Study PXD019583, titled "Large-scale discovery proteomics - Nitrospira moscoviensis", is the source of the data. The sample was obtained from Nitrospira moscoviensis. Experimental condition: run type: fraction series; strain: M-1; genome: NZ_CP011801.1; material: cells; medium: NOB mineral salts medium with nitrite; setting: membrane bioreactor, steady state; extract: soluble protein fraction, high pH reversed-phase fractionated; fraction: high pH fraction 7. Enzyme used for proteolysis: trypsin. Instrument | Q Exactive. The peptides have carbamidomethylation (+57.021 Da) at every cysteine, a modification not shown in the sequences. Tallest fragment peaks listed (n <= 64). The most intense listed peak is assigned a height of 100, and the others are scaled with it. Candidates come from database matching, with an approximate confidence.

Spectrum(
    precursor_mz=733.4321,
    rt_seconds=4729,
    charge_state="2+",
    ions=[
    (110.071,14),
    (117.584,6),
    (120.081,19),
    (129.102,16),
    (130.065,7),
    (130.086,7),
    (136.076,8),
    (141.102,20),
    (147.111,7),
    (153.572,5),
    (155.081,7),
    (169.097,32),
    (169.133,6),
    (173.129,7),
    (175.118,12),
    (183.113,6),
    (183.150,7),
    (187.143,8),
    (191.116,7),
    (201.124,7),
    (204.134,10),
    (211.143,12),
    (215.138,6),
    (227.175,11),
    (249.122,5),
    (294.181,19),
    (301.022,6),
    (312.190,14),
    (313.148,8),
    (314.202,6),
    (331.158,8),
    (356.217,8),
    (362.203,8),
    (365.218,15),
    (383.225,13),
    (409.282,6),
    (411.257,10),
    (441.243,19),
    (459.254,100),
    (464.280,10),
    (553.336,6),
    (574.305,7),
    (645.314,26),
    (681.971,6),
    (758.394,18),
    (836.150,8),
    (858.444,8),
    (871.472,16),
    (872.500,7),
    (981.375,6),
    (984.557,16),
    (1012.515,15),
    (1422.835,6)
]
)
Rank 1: APLTVLLLGEPGTGK
Confidence: 99%
Modifications: none
Elemental formula: C67H116N16O20
Theoretical neutral mass: 1464.8552 Da
Precursor mass error: -3.8 ppm
Matched intensity: 67%
Bond coverage: 10 of 14
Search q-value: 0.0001
Protein's organism: Nitrospira moscoviensis
Observed mass: 1464.850 Da
Order taken from the database: A1-P2, L3-T4, G9-E10, G12-T13
Fragment annotation: 129.102 is y1-H2O | 130.086 is y1-NH3 | 141.102 is a2 | 147.111 is y1 | 155.081 is int PG | 169.097 is b2 | 187.143 is int LT-CO | 204.134 is y2 | 211.143 is int PL | 215.138 is int LT | 227.175 is int LL | 294.181 is int PLT-H2O | 312.190 is int PLT | 313.148 is int PGTG | 314.202 is int LTV | 362.203 is y4 | 365.218 is b4-H2O | 383.225 is b4 | 411.257 is int PLTV | 441.243 is y5-H2O | 459.254 is y5 | 464.280 is b5-H2O | 645.314 is y7 | 758.394 is y8 | 871.472 is y9 | 984.557 is y10